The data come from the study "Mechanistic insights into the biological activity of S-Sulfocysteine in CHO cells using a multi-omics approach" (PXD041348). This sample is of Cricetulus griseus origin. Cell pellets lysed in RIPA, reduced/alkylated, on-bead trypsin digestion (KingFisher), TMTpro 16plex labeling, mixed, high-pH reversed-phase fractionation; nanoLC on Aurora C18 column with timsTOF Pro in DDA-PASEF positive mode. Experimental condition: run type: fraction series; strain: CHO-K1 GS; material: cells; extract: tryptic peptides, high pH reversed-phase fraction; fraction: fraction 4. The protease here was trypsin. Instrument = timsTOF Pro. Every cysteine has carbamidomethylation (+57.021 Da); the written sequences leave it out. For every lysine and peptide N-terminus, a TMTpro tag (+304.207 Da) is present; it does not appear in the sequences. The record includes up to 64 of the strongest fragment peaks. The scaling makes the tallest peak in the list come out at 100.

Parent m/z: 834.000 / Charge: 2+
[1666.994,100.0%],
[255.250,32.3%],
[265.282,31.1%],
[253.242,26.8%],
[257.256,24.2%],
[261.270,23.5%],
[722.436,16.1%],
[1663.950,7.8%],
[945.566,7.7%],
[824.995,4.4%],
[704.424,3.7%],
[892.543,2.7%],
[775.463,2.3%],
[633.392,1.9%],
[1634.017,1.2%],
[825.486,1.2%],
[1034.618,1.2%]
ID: TNLAAGIPSSK [fairly high]
Monoisotopic mass: 1665.9911 Da
Cleavages seen: 4 of 10
Observed mass: 1665.985 Da
Peaks accounted for:
[1666.994,100.0%] <precursor>,
[255.250,32.3%] <n/a>,
[265.282,31.1%] <n/a>,
[253.242,26.8%] <n/a>,
[257.256,24.2%] <n/a>,
[261.270,23.5%] <n/a>,
[722.436,16.1%] <y4>,
[1663.950,7.8%] <n/a>,
[945.566,7.7%] <b7>,
[824.995,4.4%] <precursor-18(2+)>,
[704.424,3.7%] <b4>,
[892.543,2.7%] <y6>,
[775.463,2.3%] <b5>,
[633.392,1.9%] <b3>,
[1634.017,1.2%] <n/a>,
[825.486,1.2%] <precursor-17(2+)>,
[1034.618,1.2%] <y8>